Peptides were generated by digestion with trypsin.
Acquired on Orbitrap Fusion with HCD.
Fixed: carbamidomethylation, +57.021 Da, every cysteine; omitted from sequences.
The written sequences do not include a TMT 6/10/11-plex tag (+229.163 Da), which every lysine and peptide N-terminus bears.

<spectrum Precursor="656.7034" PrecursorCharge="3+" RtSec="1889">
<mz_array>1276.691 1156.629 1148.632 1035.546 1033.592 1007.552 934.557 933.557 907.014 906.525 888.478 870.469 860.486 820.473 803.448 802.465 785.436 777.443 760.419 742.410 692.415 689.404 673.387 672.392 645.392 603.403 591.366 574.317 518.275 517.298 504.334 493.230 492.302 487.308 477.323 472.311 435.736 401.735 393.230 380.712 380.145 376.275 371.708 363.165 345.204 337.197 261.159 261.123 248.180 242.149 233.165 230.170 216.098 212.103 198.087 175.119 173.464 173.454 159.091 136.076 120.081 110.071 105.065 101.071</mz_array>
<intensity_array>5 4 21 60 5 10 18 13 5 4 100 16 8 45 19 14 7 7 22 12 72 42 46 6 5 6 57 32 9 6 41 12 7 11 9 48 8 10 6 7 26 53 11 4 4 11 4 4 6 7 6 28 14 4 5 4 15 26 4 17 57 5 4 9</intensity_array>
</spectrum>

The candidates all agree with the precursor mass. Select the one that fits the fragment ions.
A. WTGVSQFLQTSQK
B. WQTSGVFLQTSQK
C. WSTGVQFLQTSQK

Result: A, WTGVSQFLQTSQK.

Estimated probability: 99%
Marked peaks:
888.478,b6
692.415,y4
1035.546,b7
120.081,imm(F)
591.366,y3
376.275,y1
673.387,b4
820.473,y5
504.334,y2
574.317,b3
230.170,intact tag
760.419,b5
1148.632,b8
803.448,y5-NH3
870.469,b6-H2O
216.098,int SQ
802.465,y5-H2O
933.557,y6
742.410,b5-H2O
487.308,y2-NH3
1007.552,a7
401.735,y5-H2O 2+
101.071,imm(Q)
860.486,a6
242.149,int LQ
517.298,b2
233.165,int FL-CO
1276.691,b9
645.392,a4
198.087,int SQ-H2O
159.091,imm(W)
261.159,int FL
363.165,int SQF